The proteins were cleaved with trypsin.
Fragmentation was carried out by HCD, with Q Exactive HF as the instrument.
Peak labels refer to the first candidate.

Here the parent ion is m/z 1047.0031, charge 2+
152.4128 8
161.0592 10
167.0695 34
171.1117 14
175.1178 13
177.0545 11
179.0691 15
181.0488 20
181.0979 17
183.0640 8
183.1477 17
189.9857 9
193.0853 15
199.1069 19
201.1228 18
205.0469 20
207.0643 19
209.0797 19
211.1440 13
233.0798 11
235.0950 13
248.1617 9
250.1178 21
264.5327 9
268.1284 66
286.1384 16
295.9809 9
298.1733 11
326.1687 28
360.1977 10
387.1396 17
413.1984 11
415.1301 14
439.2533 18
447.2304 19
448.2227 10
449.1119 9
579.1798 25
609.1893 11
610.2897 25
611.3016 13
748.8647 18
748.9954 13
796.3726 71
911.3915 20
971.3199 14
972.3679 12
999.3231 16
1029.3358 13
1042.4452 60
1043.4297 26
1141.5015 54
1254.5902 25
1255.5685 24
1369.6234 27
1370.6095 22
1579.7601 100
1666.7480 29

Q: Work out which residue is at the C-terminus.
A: It is arginine (R).

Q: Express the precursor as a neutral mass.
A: 2091.992 Da, found by subtracting 1.00728 from the m/z and multiplying the difference by 2.

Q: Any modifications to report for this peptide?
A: No, none to report.

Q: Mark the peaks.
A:
171.1117,internal PT-CO
175.1178,y1
181.0979,internal PT-H2O
183.1477,internal LP-CO
199.1069,internal PT
201.1228,a2
211.1440,internal LP
268.1284,internal PTS-H2O
286.1384,internal PTS
298.1733,a3
326.1687,b3
360.1977,y3
413.1984,internal SPID
439.2533,internal PIDL
447.2304,y4
610.2897,y5
611.3016,b6
796.3726,y6
911.3915,y7
1042.4452,y8
1141.5015,y9
1254.5902,y10
1369.6234,y11
1579.7601,y13

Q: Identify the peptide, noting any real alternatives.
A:
* DLPTSPIDLVMDWYSANR (99%)

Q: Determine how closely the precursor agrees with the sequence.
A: The m/z calculates to 1047.0040, so the error is -0.9 ppm.

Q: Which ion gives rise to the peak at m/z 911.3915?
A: m/z 911.3915 is identified as y7, representing the last 7 residues (DWYSANR), charge 1+.